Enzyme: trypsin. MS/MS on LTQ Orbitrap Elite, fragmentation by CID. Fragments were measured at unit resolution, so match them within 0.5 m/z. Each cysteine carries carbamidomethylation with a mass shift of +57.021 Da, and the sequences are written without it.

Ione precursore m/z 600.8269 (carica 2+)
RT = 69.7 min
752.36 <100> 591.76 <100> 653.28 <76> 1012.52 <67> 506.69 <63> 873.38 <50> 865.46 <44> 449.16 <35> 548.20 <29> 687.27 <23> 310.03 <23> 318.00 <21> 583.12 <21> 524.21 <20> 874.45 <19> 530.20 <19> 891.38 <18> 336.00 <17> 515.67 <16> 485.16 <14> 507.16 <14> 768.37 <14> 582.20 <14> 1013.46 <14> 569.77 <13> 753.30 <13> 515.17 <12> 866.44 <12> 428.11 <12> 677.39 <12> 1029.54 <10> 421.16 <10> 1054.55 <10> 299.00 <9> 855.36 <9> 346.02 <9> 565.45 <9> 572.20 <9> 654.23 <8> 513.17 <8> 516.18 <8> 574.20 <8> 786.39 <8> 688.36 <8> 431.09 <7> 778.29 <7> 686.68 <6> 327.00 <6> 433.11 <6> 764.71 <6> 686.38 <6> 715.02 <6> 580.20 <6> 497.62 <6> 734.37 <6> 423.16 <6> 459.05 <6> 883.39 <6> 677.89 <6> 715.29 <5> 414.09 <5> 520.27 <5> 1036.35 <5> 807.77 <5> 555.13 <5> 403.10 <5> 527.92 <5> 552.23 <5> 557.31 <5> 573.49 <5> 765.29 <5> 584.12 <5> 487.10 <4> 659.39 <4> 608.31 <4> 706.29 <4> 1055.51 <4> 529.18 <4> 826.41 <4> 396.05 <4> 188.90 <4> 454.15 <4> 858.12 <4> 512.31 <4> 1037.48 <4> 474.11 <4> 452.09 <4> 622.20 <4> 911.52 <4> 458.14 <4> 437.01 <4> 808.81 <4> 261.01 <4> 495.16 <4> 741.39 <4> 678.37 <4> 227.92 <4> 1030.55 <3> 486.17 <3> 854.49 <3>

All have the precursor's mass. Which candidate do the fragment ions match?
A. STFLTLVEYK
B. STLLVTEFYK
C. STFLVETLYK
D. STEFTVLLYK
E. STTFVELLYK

Option C: STFLVETLYK. Matches (b and y ions) = 12 for A, 9 for B, 19 for C, 11 for D and 12 for E.

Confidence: high, 99%
Interpreted peaks: 310.03 y2, 318.00 b3-H2O, 336.00 b3, 421.16 a4, 423.16 y3, 431.09 b4-H2O, 449.16 b4, 506.69 y8^2, 520.27 a5, 524.21 y4, 530.20 b5-H2O, 548.20 b5, 591.76 prec-H2O^2, 653.28 y5, 654.23 y5+i, 677.39 b6, 734.37 y6-H2O, 752.36 y6, 753.30 y6+i, 778.29 b7, 865.46 y7, 866.44 y7+i, 873.38 b8-H2O, 874.45 b8-H2O+i, 891.38 b8, 1012.52 y8, 1013.46 y8+i, 1054.55 b9, 1055.51 b9+i